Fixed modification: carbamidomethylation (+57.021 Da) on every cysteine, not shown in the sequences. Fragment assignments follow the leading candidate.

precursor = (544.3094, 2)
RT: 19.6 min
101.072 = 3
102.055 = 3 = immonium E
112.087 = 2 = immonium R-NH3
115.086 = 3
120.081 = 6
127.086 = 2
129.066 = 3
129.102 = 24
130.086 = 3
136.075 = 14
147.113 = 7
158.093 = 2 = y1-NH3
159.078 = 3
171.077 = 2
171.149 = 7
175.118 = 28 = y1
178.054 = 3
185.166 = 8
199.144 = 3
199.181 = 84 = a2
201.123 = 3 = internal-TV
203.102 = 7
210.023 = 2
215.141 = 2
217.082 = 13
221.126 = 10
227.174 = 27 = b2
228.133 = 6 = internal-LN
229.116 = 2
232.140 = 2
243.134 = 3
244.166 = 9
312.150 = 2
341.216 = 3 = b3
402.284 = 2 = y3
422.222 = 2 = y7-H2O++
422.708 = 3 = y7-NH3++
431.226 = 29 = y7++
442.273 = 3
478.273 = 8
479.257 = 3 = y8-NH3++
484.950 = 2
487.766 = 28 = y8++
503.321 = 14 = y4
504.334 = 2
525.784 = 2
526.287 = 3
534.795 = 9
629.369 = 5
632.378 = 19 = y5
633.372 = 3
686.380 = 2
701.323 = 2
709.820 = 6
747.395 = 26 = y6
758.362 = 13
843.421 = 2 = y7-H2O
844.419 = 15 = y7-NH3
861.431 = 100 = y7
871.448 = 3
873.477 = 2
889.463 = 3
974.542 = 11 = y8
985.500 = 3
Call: LLNDETVKR, probability 0.99
Modifications: none
Calculated mass: 1086.6033 Da
Matched intensity: 66%
Cleavages seen: 7 of 8
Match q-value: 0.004
Neutral mass: 1086.604 Da
Order not shown by the fragments: V7-K8

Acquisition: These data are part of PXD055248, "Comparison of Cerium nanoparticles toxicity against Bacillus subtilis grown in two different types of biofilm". The specimen is from Bacillus subtilis. Recorded for this sample: strain: NCIB3610. The digest was prepared with trypsin. Measured on Q Exactive.